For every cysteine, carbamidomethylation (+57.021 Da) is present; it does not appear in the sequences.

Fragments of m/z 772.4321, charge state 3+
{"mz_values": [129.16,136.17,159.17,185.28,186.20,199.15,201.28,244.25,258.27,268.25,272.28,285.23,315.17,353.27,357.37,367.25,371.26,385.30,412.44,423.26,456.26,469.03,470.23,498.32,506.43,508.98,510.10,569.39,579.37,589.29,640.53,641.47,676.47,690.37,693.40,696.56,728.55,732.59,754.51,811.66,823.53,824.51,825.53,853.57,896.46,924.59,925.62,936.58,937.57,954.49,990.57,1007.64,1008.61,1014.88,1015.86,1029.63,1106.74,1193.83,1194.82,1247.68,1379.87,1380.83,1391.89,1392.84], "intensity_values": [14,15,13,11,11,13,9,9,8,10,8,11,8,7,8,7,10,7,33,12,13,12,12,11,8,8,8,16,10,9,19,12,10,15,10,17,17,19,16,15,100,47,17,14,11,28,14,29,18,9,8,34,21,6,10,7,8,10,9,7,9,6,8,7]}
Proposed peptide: GKVPSWVGIPTSVALPFGVFEK
Conf.: 99%
Mods: none | Elemental formula: C112H171N25O28 | Calculated mass: 2314.2725 Da | Backbone bonds with an ion: 12 of 21 | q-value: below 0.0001 | Measured neutral mass: 2314.274 Da | Residues the ladder does not order: G1-K2, P4-V7, P10-T11, P16-F17, G18-V19, F20-K22
Fragment ions:
mz,ion
129.16,y1-H2O
159.17,Imm-W
186.20,b2
258.27,y2-H2O
268.25,b3-NH3
285.23,b3
412.44,y7^2
423.26,y3
469.03,y8^2
579.37,y5
690.37,b14^2
696.56,y13^2
754.51,b7
811.66,b8
823.53,y7
824.51,y7 M+1
924.59,b9
925.62,b9 M+1
936.58,y8
937.57,y8 M+1
990.57,y9-NH3
1007.64,y9
1008.61,y9 M+1
1106.74,y10
1193.83,y11
1194.82,y11 M+1
1379.87,b14
1380.83,b14 M+1
1391.89,y13
1392.84,y13 M+1

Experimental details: This one is from Arabidopsis thaliana. Affinity purification-mass spectrometry was used to identify proteins interacting with the Arabidopsis histone H3K4 methyltransferase SDG2 and the COMPASS-like subunit S2Lb. Immunoprecipitates from myc-SDG2 and S2Lb-GFP expressing seedlings were compared with wild-type seedling controls across biological replicates. Recorded for this sample: material: seedlings; time: 10 days old. Peptides were generated by digestion with trypsin. The instrument was Orbitrap Fusion. Fragment tolerance: 0.5 m/z.